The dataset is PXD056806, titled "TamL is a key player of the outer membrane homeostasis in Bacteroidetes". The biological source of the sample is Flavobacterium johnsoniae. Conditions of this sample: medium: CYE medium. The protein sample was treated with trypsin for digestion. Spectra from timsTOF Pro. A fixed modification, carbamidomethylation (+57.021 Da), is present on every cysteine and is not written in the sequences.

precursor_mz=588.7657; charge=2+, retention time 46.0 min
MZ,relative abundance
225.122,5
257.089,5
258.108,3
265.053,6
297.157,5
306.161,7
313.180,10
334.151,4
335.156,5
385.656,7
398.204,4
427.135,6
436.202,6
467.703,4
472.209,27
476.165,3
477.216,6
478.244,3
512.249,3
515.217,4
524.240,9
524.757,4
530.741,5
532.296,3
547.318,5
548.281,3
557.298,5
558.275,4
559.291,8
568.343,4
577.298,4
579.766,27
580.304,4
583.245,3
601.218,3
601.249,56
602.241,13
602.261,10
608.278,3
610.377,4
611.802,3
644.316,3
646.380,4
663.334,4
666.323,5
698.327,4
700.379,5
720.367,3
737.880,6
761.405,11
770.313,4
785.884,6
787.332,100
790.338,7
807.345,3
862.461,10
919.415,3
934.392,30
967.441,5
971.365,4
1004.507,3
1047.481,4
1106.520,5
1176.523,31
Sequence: ELFWECHR
Conf.: near certain
Modified residues: only the fixed ones
Chemical formula: C53H73N15O14S
Precursor error: -1.2 ppm
Share of listed intensity explained: 55%
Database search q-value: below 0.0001
Order not shown by the fragments: C6-R8
Interpreted peaks: [(225.122, "b2-H2O+"), (385.656, "y5-NH3++"), (467.703, "y6++"), (472.209, "y3+"), (524.240, "y7++"), (558.275, "b4-H2O+"), (579.766, "precursor-H2O++"), (583.245, "y4-H2O+"), (601.249, "y4+"), (770.313, "y5-NH3+"), (787.332, "y5+"), (934.392, "y6+"), (1047.481, "y7+"), (1176.523, "precursor+")]